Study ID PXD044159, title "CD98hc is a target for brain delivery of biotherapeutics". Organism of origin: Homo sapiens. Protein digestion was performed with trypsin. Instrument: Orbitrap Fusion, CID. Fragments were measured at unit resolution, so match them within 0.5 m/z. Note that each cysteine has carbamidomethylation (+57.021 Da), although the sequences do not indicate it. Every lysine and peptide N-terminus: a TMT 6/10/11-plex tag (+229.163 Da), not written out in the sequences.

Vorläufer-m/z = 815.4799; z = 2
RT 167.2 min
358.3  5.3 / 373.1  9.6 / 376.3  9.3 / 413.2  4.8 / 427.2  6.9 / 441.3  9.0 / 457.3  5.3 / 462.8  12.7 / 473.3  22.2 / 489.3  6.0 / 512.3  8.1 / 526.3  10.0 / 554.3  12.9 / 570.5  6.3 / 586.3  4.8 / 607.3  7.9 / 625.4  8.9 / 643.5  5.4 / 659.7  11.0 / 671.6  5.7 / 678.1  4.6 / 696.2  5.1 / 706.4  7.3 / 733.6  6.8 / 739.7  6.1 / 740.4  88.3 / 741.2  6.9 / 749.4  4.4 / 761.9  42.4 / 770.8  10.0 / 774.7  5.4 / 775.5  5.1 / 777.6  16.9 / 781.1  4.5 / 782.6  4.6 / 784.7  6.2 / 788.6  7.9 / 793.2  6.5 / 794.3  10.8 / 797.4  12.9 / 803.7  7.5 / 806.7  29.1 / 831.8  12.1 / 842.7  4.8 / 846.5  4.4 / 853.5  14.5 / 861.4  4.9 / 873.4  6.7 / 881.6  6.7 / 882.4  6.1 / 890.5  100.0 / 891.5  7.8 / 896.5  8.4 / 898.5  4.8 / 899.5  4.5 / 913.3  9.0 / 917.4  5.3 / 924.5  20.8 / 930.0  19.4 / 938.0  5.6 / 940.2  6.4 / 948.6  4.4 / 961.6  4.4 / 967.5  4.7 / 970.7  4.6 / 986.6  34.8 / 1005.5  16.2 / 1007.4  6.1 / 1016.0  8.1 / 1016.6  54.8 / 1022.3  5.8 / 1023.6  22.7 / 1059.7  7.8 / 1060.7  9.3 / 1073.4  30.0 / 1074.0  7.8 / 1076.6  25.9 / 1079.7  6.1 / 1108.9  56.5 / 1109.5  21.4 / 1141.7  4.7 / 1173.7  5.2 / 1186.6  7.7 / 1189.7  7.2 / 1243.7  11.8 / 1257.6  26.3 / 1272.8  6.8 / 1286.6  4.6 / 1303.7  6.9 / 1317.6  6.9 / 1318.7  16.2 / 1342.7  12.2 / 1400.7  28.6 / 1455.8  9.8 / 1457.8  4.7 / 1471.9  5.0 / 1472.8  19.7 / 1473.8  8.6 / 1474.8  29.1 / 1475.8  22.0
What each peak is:
706.4 y6
777.6 y7
890.5 y8
1005.5 y9
1076.6 y10
1189.7 y11
1303.7 y12
441.3 b2
554.3 b3
625.4 b4
740.4 b5
853.5 b6
924.5 b7
1023.6 b8
1186.6 b9
1243.7 b10
1342.7 b11
1455.8 b12
427.2 y4-NH3
873.4 y8-NH3
1286.6 y12-NH3
413.2 a2
526.3 a3
896.5 a7
806.7 precursor-H2O 2+
741.2 b5 13C
891.5 y8 13C
Top hit: PNLADLAVYGVLR
Probability: 0.99
Modifications: only the fixed ones; Monoisotopic mass: 1628.9453 Da; Precursor error: -0.0 ppm; Matched intensity: 37%; Cleavages seen: 12 of 12; Species: Homo sapiens; Residues whose order the peaks leave open: none